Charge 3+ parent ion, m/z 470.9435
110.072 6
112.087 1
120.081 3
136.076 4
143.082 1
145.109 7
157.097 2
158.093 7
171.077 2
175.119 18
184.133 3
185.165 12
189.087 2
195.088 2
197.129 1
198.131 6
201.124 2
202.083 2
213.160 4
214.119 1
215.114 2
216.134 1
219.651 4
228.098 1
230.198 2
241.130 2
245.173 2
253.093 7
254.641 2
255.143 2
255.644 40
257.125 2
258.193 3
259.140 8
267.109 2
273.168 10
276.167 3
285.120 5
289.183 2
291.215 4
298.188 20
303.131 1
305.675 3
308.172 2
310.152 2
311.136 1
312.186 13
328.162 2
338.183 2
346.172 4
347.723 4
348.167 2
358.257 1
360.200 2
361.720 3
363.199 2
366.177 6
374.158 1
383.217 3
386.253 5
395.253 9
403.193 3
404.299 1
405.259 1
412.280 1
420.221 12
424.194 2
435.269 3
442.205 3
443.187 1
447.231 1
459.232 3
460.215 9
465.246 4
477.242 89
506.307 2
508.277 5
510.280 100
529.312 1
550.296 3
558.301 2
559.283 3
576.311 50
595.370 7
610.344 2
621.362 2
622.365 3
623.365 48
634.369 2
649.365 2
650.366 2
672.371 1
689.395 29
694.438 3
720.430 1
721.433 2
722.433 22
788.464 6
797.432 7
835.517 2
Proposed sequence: [+144.1021]-IHDIVLVGGSTR
Probability correct: 0.50
Also possible: [+144.1021]-IHDLVLVGGSTR, 0.50
Observed mass: 1409.809 Da
What each peak is under the best match: 110.072 imm H | 112.087 imm R-NH3 | 145.109 cleaved tag | 157.097 int. VG | 158.093 y1-NH3 | 171.077 int. ST-H2O | 175.119 y1 | 185.165 int. IV-CO | 189.087 int. ST | 198.131 b2++ | 202.083 int. GGS | 213.160 int. IV | 214.119 int. VGG | 230.198 a1 | 253.093 int. HD | 255.644 b3++ | 258.193 b1 | 259.140 y2-NH3 | 276.167 y2 | 303.131 int. GGST | 312.186 b4++ | 346.172 y3-NH3 | 361.720 b5++ | 363.199 y3 | 366.177 int. HDI | 395.253 b2 | 403.193 y4-NH3 | 420.221 y4 | 459.232 y5-H2O | 460.215 y5-NH3 | 465.246 int. HDIV | 477.242 y5 | 510.280 b3 | 558.301 y6-H2O | 559.283 y6-NH3 | 576.311 y6 | 595.370 a4 | 623.365 b4 | 672.371 y7-NH3 | 689.395 y7 | 694.438 a5 | 722.433 b5 | 788.464 y8 | 835.517 b6

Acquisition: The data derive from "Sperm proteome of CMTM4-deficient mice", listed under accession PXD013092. The sample is from Mus musculus. Sample conditions: material: sperm; itraq mix: Cmtm4 knockout and wild type. The digest was prepared with trypsin. Spectra from Q Exactive.